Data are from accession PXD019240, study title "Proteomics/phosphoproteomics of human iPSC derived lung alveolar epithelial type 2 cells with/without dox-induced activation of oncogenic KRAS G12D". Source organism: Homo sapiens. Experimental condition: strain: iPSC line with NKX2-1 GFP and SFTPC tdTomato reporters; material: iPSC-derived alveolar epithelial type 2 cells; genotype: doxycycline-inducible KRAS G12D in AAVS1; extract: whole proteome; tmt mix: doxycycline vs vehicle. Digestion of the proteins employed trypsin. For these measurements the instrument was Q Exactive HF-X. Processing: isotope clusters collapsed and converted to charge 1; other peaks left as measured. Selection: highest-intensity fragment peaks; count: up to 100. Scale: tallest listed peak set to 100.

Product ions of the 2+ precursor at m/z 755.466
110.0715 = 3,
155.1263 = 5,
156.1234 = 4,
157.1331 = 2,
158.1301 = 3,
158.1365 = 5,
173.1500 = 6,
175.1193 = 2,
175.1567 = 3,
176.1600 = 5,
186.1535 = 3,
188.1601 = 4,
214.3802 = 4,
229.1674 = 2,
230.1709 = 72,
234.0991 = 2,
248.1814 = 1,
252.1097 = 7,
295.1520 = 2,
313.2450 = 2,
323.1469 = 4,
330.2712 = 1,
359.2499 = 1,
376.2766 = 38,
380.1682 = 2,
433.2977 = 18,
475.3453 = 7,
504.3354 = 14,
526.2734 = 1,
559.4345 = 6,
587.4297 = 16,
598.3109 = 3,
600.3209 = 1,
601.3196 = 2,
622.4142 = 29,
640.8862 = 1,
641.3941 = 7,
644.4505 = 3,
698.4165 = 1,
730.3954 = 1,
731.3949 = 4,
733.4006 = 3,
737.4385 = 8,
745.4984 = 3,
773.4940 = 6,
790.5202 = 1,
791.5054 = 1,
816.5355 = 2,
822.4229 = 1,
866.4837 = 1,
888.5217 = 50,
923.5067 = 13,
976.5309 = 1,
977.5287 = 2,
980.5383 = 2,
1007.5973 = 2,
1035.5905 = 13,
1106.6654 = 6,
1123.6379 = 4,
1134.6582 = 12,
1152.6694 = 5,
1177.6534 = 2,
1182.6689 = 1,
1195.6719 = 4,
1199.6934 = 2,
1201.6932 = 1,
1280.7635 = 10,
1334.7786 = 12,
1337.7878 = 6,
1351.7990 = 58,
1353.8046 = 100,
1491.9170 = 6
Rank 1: [TMT6plex]-K[TMT6plex]GEDFVK[TMT6plex] (confident, 99%)
Modified residues: a TMT 6/10/11-plex tag on the N-terminus, a TMT 6/10/11-plex tag on K1 and a TMT 6/10/11-plex tag on K7 | Molecular formula: C61[13C]12H119N12[15N]3O18 | Monoisotopic mass: 1508.9171 Da | Explained intensity: 45% | Cleavages seen: 6 of 6 | Source protein: Malate dehydrogenase, mitochondrial (MDH2, P40926) | Precursor neutral mass: 1508.917 Da
Labelled peaks: y(1) +K[TMT6plex] at 376.2766, y(2) +V at 475.3453, y(3) +F at 622.4142, y(4) +D at 737.4385, y(5) +E at 866.4837, y(6) +G at 923.5067, b(1) +[TMT6plex]-K[TMT6plex] at 587.4297, b(2) +G at 644.4505, b(3) +E at 773.4940, b(4) +D at 888.5217, b(5) +F at 1035.5905, b(6) +V at 1134.6582, y(1)-NH3 at 359.2499, a(1) at 559.4345, a(3) at 745.4984, a(5) at 1007.5973, a(6) at 1106.6654, tag ion at 230.1709